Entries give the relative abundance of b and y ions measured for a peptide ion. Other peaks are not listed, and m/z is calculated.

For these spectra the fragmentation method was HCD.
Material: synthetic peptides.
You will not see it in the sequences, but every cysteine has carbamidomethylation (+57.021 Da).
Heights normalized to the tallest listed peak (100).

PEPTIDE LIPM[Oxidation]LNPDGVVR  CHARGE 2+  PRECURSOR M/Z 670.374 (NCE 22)
227.175 : 2% b2 / 557.290 : 100% y10++ / 642.357 : 2% y6 / 1113.572 : 4% y10

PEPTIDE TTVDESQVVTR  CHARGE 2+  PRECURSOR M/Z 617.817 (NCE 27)
203.103 : 38% b2 / 276.167 : 13% y2 / 375.235 : 15% y3 / 417.198 : 7% b4 / 474.303 : 12% y4 /
516.770 : 7% y9++ / 546.241 : 2% b5 / 567.293 : 2% y10++ / 602.362 : 11% y5 / 689.394 : 35% y6 /
761.331 : 1% b7 / 818.437 : 30% y7 / 860.400 : 2% b8 / 933.464 : 100% y8 / 1032.532 : 70% y9 /
1133.580 : 3% y10

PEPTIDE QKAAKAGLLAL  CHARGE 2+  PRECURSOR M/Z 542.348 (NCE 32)
132.102 : 62% y1 / 203.139 : 100% y2 / 257.161 : 5% b2 / 316.223 : 9% y3 / 328.198 : 14% b3 /
384.740 : 3% b8++ / 399.235 : 9% b4 / 441.282 : 13% b9++ / 476.801 : 21% b10++ / 478.319 : 13% y10++ /
527.330 : 3% b5 / 557.366 : 3% y6 / 655.389 : 2% b7 / 685.461 : 14% y7 / 756.498 : 23% y8 /
768.473 : 7% b8 / 827.535 : 77% y9 / 881.557 : 10% b9 / 955.630 : 4% y10

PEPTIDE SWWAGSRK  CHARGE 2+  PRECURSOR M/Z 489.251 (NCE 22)
147.113 : 2% y1 / 274.119 : 70% b2 / 352.696 : 45% y6++ / 390.246 : 2% y3 / 445.735 : 12% y7++ /
447.267 : 32% y4 / 460.198 : 19% b3 / 518.305 : 58% y5 / 531.235 : 9% b4 / 704.384 : 100% y6 /
831.390 : 3% b7

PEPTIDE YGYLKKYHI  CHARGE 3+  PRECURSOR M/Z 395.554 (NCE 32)
132.102 : 20% y1 / 221.092 : 70% b2 / 269.161 : 100% y2 / 344.711 : 22% y5++ / 384.155 : 9% b3 /
401.253 : 33% y6++ / 432.224 : 44% y3 / 482.784 : 13% y7++ / 511.295 : 73% y8++ / 527.279 : 3% b8++ /
560.319 : 51% y4 / 688.414 : 85% y5 / 753.429 : 11% b6 / 801.498 : 29% y6

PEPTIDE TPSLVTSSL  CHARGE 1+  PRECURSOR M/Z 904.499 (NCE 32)
199.108 : 32% b2 / 219.134 : 8% y2 / 286.140 : 42% b3 / 306.166 : 4% y3 / 399.224 : 100% b4 /
407.214 : 7% y4 / 498.292 : 85% b5 / 506.282 : 4% y5 / 599.340 : 19% b6 / 686.372 : 6% b7 /
773.404 : 5% b8 / 803.451 : 5% y8

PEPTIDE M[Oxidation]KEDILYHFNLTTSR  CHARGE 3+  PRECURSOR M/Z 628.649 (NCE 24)
276.138 : 33% b2 / 464.246 : 17% y4 / 488.254 : 67% y8++ / 520.207 : 17% b4 / 523.752 : 83% b8++ /
569.786 : 33% y9++ / 597.287 : 50% b9++ / 626.328 : 33% y10++ / 654.308 : 17% b10++ / 682.870 : 33% y11++ /
691.373 : 50% y6 / 740.383 : 50% y12++ / 804.904 : 100% y13++ / 838.442 : 50% y7 / 909.439 : 17% b7

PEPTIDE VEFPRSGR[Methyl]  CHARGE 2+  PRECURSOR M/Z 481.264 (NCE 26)
189.135 : 5% y1 / 229.118 : 22% b2 / 293.675 : 7% y5++ / 333.188 : 2% y3 / 358.690 : 15% b6++ /
367.209 : 100% y6++ / 376.187 : 2% b3 / 431.730 : 5% y7++ / 473.239 : 3% b4 / 586.342 : 4% y5 /
629.341 : 2% b5 / 716.373 : 12% b6 / 733.410 : 2% y6 / 773.394 : 3% b7

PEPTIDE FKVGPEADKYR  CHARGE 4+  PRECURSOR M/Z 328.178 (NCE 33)
175.119 : 66% y1 / 233.642 : 9% y3++ / 276.171 : 9% b2 / 291.156 : 10% y4++ / 326.674 : 10% y5++ /
338.182 : 100% y2 / 375.239 : 3% b3 / 391.196 : 5% y6++ / 432.261 : 13% b4 / 439.722 : 25% y7++ /
466.277 : 69% y3 / 468.233 : 20% y8++ / 581.304 : 46% y4 / 652.341 : 40% y5 / 781.384 : 38% y6 /
878.437 : 4% y7 / 935.458 : 4% y8

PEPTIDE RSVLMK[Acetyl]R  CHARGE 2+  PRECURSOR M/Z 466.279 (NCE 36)
175.119 : 100% y1 / 244.140 : 7% b2 / 295.178 : 2% y4++ / 343.209 : 14% b3 / 345.224 : 7% y2 /
456.293 : 41% b4 / 476.265 : 19% y3 / 587.333 : 77% b5 / 589.349 : 33% y4 / 688.417 : 39% y5 /
757.439 : 30% b6 / 775.449 : 90% y6

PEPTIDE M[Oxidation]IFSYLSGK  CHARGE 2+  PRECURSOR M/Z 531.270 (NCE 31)
147.113 : 6% y1 / 204.134 : 13% y2 / 261.127 : 20% b2 / 291.166 : 38% y3 / 401.211 : 1% y7++ /
404.250 : 19% y4 / 408.195 : 12% b3 / 495.227 : 1% b4 / 567.314 : 15% y5 / 654.346 : 43% y6 /
801.414 : 100% y7 / 914.498 : 10% y8

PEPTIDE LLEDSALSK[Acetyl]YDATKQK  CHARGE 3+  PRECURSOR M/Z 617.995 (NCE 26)
147.113 : 1% y1 / 227.175 : 15% b2 / 275.171 : 1% y2 / 356.218 : 1% b3 / 555.793 : 4% y9++ /
575.351 : 2% y5 / 612.335 : 5% y10++ / 647.854 : 4% y11++ / 690.378 : 2% y6 / 691.370 : 10% y12++ /
748.883 : 21% y13++ / 813.404 : 100% y14++ / 853.441 : 4% y7 / 869.947 : 27% y15++ / 1023.547 : 2% y8 /
1110.579 : 5% y9 / 1223.663 : 2% y10